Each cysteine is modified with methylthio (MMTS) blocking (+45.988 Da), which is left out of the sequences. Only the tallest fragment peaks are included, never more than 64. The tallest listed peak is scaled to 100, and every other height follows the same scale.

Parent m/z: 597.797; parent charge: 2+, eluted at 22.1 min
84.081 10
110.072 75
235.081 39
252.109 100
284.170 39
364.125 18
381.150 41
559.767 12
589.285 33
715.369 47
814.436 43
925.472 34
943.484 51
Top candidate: NHEVGSSSLHK
Match confidence: fairly high
PTMs: none
Bond coverage: 4 of 10
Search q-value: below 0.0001
Taxon: Saccharomyces cerevisiae
Residues the ladder does not order: N1-H2, G5-L9, H10-K11
Peak labels: {"284.170": "y2 +HK", "715.369": "y7", "814.436": "y8 +V", "943.484": "y9 +E", "252.109": "b2 +NH", "381.150": "b3 +E", "925.472": "y9-H2O", "235.081": "b2-NH3", "364.125": "b3-NH3", "589.285": "p-NH3^2", "84.081": "imm(K-NH3)", "110.072": "imm(H)"}

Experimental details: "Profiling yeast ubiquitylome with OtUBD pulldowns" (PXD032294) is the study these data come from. Taxon: Saccharomyces cerevisiae. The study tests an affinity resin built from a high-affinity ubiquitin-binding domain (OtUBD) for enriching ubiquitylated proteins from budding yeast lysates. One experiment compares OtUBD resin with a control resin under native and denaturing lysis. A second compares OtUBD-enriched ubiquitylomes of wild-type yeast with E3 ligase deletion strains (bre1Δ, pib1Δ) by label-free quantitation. The sample: material: whole cell lysate, affinity pulldown eluate; medium: YPD; time: mid-exponential phase. Proteins were digested with trypsin. The data come from Q Exactive.